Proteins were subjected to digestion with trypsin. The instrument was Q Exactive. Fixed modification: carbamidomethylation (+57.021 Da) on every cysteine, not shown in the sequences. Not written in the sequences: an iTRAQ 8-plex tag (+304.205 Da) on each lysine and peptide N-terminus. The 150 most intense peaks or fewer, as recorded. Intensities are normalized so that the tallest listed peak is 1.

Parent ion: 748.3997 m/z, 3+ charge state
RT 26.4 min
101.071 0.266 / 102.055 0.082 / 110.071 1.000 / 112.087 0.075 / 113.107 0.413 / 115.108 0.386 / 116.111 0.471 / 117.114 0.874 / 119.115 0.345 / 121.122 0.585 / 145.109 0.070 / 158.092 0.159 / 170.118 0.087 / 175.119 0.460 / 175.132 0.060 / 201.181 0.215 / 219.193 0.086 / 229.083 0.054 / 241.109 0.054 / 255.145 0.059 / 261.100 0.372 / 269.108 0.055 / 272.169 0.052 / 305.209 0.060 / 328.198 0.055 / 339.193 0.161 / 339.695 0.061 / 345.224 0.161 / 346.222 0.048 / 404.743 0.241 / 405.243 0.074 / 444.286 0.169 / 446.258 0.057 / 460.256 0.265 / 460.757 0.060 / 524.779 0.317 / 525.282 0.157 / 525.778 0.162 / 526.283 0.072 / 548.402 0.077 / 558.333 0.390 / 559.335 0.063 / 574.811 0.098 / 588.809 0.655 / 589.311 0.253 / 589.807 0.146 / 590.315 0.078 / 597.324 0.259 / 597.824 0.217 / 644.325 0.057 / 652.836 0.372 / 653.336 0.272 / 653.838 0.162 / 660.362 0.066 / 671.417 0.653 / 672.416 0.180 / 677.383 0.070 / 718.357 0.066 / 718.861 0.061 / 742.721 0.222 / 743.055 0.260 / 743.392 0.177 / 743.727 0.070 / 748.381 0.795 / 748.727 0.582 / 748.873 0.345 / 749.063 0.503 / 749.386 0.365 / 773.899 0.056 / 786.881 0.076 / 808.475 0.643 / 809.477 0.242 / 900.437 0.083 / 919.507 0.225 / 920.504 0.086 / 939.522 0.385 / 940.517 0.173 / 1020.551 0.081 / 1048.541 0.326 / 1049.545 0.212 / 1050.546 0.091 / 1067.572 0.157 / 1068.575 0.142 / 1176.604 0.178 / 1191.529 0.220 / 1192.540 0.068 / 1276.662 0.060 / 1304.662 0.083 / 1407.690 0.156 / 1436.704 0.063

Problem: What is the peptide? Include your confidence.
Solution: RSELEEQQMHLNVGLR 0.99

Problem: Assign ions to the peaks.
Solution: 175.12 (y1), 345.22 (y3), 444.29 (y4), 558.33 (y5), 671.42 (y6), 808.48 (y7), 404.74 (y7(2+)), 939.52 (y8), 1067.57 (y9), 677.38 (b3), 339.19 (b3(2+)), 919.51 (b5), 460.26 (b5(2+)), 1048.54 (b6), 524.78 (b6(2+)), 1176.60 (b7), 588.81 (b7(2+)), 1304.66 (b8), 652.84 (b8(2+)), 718.36 (b9(2+)), 786.88 (b10(2+)), 900.44 (b12(2+)), 158.09 (y1-NH3), 328.20 (y3-NH3), 1436.70 (y12-NH3), 660.36 (b3-NH3), 644.33 (b8-NH3(2+)), 1020.55 (a6), 1276.66 (a8), 742.72 (p-NH3(3+)), 101.07 (Imm-Q), 102.06 (Imm-E), 110.07 (Imm-H), 112.09 (Imm-R-NH3), 305.21 (tag ion), 113.11 (reporter ion), 115.11 (reporter ion), 116.11 (reporter ion), 117.11 (reporter ion), 119.12 (reporter ion), 121.12 (reporter ion), 339.70 (b3(2+) 13C), 405.24 (y7(2+) 13C), 460.76 (b5(2+) 13C), 525.28 (b6(2+) 13C), 559.34 (y5 13C), 589.31 (b7(2+) 13C), 653.34 (b8(2+) 13C), 653.84 (b8(2+) 13C2), 672.42 (y6 13C), 718.86 (b9(2+) 13C), 743.06 (p-NH3(3+) 13C), 743.39 (p-NH3(3+) 13C2), 743.73 (p-NH3(3+) 13C3), 809.48 (y7 13C), 920.50 (b5 13C), 940.52 (y8 13C), 1049.55 (b6 13C), 1050.55 (b6 13C2), 1068.58 (y9 13C)